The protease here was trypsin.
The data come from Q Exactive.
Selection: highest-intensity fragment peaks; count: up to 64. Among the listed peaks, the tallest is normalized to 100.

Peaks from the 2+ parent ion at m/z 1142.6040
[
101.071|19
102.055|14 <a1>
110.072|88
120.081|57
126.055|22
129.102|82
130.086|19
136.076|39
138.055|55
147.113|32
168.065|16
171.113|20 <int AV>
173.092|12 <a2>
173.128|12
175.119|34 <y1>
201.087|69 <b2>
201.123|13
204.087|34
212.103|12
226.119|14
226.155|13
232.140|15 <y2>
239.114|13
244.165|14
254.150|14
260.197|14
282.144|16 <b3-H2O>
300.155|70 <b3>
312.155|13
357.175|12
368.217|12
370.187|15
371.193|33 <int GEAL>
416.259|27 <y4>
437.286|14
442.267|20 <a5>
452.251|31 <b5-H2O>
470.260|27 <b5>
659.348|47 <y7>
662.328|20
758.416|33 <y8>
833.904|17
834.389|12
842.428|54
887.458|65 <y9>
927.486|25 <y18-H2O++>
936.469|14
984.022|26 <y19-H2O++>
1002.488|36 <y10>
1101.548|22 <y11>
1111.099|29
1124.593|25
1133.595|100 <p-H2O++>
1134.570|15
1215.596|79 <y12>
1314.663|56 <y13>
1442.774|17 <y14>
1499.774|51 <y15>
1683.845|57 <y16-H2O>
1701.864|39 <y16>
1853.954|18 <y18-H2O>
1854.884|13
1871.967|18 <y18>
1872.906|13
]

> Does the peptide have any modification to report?
Yes, it is modified: oxidation on W7.

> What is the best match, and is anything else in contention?
EAVLGLW(ox)GKVNVDEVGGEALGR
Conf.: very likely
Other candidates: none close

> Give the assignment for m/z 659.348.
The peak at m/z 659.348 is y7: the last 7 residues (GGEALGR), charge 1+.

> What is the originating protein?
Hemoglobin subunit beta (HBB, P02067), residues 10 to 31 (shared; other genes: 9).

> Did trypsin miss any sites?
The enzyme failed to cut after K9, giving a count of 1.

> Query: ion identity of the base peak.
The ion p-H2O++ gives the peak at m/z 1133.595; it corresponds to the whole peptide after loss of water.